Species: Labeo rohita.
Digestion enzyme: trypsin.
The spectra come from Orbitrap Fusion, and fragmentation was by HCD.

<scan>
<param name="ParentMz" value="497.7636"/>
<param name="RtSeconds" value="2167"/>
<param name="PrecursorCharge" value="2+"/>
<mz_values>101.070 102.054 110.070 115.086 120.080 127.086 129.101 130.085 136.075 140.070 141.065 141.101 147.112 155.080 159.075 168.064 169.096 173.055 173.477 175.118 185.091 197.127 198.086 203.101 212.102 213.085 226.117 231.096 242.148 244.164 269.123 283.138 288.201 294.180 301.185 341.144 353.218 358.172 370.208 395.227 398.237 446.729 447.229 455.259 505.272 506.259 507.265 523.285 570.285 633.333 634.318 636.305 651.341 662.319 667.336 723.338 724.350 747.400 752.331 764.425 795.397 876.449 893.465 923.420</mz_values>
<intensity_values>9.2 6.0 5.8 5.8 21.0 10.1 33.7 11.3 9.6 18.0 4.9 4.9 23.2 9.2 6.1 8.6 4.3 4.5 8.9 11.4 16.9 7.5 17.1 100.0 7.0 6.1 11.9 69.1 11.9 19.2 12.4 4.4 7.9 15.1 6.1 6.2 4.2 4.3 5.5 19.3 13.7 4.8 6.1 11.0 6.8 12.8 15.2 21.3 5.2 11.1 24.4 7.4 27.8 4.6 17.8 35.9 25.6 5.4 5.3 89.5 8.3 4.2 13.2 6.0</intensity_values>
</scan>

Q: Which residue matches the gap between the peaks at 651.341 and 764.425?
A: The gap amounts to 113.084; the matching residue is leucine or isoleucine (L/I) at residue mass 113.084.

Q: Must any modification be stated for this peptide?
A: Negative.

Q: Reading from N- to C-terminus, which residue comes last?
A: Lysine, symbol K.

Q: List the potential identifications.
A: TELQQTFK [almost certain]

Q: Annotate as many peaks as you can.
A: Imm-Q at 101.070, Imm-E at 102.054, Imm-F at 120.080, y1-H2O at 129.101, y1-NH3 at 130.085, y1 at 147.112, a2 at 203.101, b2-H2O at 213.085, b2 at 231.096, int(LQ) at 242.148, y2 at 294.180, int(QQT) at 358.172, int(LQQ) at 370.208, y3 at 395.227, y4-H2O at 505.272, y4-NH3 at 506.259, y4 at 523.285, y5-H2O at 633.333, y5-NH3 at 634.318, y5 at 651.341, y6-NH3 at 747.400, y6 at 764.425, y7-NH3 at 876.449, y7 at 893.465